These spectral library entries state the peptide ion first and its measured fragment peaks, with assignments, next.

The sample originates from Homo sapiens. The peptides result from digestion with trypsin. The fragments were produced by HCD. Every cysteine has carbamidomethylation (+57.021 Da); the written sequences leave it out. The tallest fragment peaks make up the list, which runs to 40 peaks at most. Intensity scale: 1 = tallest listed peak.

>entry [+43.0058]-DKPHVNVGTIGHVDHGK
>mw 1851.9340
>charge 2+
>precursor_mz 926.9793
Ion m/z,Abundance,Annotation
110.071,0.397,immonium H
129.102,0.353,y1-H2O
166.061,0.141,
195.088,0.145,int GH
204.134,0.189,y2
207.124,0.125,int PH-CO
226.119,0.140,
235.119,1.000,int PH
237.134,0.135,int HV
253.093,0.134,int DH
334.188,0.234,int PHV
341.194,0.773,y3
352.161,0.123,int HVD
448.230,0.200,int PHVN
456.220,0.429,y4
521.246,0.183,b4
547.298,0.166,int PHVNV
555.288,0.211,y5
592.320,0.135,a5
620.316,0.172,b5
692.349,0.191,y6
735.385,0.334,y14++
749.371,0.395,y7
774.905,0.143,y15-H2O++
783.911,0.687,y15++
847.961,0.149,y16++
848.461,0.177,y16++ isotope
862.453,0.196,y8
893.448,0.133,
905.475,0.213,
905.975,0.261,
918.464,0.250,precursor-NH3++
1002.513,0.121,y10-H2O
1020.523,0.568,y10
1119.594,0.204,y11
1215.625,0.170,y12-H2O
1216.610,0.121,y12-NH3
1233.633,0.607,y12
1332.700,0.306,y13
1469.760,0.182,y14
//
Confidence in the match: 0.99